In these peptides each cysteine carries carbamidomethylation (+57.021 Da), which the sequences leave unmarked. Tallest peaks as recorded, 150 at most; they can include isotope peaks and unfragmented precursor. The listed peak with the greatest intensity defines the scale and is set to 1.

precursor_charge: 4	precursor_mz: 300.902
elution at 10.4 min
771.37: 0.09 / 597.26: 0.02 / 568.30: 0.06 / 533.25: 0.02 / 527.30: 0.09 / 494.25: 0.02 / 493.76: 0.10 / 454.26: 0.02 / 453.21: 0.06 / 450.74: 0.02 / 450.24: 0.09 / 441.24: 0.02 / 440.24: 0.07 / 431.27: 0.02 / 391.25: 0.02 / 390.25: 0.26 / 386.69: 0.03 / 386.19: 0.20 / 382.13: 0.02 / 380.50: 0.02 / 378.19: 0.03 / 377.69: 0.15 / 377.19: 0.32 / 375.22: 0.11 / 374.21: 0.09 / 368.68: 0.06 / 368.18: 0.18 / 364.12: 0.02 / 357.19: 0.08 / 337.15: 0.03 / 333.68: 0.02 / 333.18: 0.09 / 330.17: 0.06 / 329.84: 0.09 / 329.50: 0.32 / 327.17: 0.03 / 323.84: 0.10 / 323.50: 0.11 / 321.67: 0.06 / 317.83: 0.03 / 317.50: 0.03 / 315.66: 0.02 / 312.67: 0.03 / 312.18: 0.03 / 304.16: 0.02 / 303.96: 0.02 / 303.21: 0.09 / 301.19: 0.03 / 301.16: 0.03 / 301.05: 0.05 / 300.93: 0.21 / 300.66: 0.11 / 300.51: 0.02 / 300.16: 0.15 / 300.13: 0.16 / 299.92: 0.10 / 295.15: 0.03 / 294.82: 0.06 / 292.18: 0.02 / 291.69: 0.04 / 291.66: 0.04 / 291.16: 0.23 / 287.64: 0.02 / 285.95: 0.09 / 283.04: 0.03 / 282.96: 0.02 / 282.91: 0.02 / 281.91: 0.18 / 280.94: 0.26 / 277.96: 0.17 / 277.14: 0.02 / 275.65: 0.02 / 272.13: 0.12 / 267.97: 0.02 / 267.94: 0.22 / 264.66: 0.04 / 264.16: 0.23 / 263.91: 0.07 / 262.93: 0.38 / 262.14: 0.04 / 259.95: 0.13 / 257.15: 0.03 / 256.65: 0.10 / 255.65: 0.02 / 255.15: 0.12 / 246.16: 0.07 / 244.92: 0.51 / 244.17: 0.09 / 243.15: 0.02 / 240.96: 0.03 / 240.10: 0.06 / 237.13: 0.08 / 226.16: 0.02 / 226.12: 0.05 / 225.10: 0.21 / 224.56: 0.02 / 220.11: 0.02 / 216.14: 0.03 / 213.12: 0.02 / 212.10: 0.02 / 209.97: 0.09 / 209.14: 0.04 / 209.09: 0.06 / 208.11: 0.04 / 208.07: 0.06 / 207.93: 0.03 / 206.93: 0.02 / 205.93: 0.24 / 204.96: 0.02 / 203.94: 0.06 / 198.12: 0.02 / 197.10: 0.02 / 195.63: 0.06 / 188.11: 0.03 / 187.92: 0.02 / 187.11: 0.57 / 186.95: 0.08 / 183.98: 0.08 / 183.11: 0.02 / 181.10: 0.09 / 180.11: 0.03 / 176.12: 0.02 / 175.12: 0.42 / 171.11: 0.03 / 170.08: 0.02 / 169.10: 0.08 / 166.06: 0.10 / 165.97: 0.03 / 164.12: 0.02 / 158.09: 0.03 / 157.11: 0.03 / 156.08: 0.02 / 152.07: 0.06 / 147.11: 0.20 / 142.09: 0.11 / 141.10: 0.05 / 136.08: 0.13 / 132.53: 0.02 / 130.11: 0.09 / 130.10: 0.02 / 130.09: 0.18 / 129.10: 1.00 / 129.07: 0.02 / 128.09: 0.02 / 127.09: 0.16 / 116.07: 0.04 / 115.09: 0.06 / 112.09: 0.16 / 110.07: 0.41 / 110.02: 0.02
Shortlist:
- DVSKEDHSKR	strong
Calculated monoisotopic mass: 1199.5895 Da
Bond coverage: 8 of 9
Observed mass: 1199.579 Da
Ions assigned:
m/z 175.12: y1
m/z 303.21: y2
m/z 390.25: y3
m/z 195.63: y3++
m/z 527.30: y4
m/z 264.16: y4++
m/z 321.67: y5++
m/z 771.37: y6
m/z 386.19: y6++
m/z 450.24: y7++
m/z 493.76: y8++
m/z 329.50: y8+++
m/z 157.11: y1-H2O
m/z 158.09: y1-NH3
m/z 255.15: y4-H2O++
m/z 312.67: y5-H2O++
m/z 377.19: y6-H2O++
m/z 441.24: y7-H2O++
m/z 187.11: a2
m/z 364.12: internal EDH-H2O
m/z 382.13: internal EDH
m/z 110.07: immonium H
m/z 112.09: immonium R-NH3
m/z 176.12: y1 isotope
m/z 188.11: a2 isotope
m/z 255.65: y4-H2O++ isotope
m/z 264.66: y4++ isotope
m/z 329.84: y8+++ isotope
m/z 330.17: y8+++ 2nd isotope
m/z 377.69: y6-H2O++ isotope
m/z 378.19: y6-H2O++ 2nd isotope
m/z 386.69: y6++ isotope
m/z 391.25: y3 isotope
m/z 494.25: y8++ isotope

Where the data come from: The sample was taken from Homo sapiens. Sample details: material: cell line; strain: PEO1. The protein sample was treated with trypsin for digestion. The method of fragmentation was HCD.